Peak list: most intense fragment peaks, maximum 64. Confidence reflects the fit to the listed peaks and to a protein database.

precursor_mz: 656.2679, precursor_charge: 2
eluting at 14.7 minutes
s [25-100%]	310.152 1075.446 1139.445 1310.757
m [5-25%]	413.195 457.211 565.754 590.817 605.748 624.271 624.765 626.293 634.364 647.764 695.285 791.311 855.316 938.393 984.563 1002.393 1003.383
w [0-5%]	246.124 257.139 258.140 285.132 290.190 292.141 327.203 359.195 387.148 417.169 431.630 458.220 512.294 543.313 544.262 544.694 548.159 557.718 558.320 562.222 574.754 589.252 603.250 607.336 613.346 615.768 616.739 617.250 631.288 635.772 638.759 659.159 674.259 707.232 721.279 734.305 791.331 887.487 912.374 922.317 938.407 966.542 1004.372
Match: TAHFC[+57.0215]SM[+15.9949]C[+57.0215]GPK
Est. probability: 99%
Could also be: none
PTMs: carbamidomethylation on C5, oxidation on M7 and carbamidomethylation on C8
Formula: C53H82N16O17S3
Mass error: +0.5 ppm
Share of listed intensity explained: 50%
From protein: Phosphomethylpyrimidine synthase (thiC, B8GX84)
Location: 557-567
Organism: Caulobacter vibrioides
Measured neutral mass: 1310.521 Da
Marked peaks: 1139.445 -> y9, 1075.446 -> y9-CH4SO, 310.152 -> b3, 938.393 -> y8-CH4SO, 624.271 -> p-CH4SO^2, 855.316 -> y7, 1002.393 -> y8, 605.748 -> y10^2, 695.285 -> y6, 631.288 -> y6-CH4SO, 589.252 -> a5, 617.250 -> b5, 292.141 -> b3-H2O, 1004.372 -> b9-CH4SO

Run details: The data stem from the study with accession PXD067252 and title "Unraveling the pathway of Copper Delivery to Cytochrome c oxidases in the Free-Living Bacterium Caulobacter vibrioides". The specimen is from Caulobacter vibrioides NA1000. Experimental condition: strain: NA1000; material: whole cells. The peptides come from proteins digested with trypsin. What were the spectra measured on? timsTOF Pro.